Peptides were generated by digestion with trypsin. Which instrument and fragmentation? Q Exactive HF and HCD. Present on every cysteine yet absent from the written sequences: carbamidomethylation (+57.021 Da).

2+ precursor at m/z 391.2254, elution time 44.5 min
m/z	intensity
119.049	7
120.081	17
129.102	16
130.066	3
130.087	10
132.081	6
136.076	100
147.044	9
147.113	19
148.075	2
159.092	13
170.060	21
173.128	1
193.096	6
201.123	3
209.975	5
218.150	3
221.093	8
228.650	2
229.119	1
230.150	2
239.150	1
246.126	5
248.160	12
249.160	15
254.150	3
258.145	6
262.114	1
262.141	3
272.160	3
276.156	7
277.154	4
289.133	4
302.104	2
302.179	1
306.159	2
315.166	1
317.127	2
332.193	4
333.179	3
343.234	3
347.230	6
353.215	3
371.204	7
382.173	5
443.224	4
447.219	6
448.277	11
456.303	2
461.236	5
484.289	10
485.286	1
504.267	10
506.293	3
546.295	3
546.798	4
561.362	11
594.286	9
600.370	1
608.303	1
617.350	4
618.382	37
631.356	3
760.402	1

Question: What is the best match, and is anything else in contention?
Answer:
- YGLTVTK [99%]

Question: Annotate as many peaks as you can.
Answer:
* 129.102 = y(1)-H2O
* 130.087 = y(1)-NH3
* 136.076 = immonium Y
* 147.113 = y(1)
* 173.128 = internal TV-CO
* 193.096 = a(2)
* 201.123 = internal TV
* 221.093 = b(2)
* 230.150 = y(2)-H2O
* 248.160 = y(2)
* 254.150 = internal GLT-H2O
* 272.160 = internal GLT
* 347.230 = y(3)
* 448.277 = y(4)
* 561.362 = y(5)
* 600.370 = y(6)-H2O
* 618.382 = y(6)

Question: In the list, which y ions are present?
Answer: y1, y2, y3, y4, y5 and y6.

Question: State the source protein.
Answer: Peptidoglycan hydrolase (BSQ49_00575, A0A3Q8C8C3, Liquorilactobacillus hordei), residues 670 to 676.

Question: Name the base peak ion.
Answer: That peak, m/z 136.076, is immonium Y: the immonium ion of tyrosine.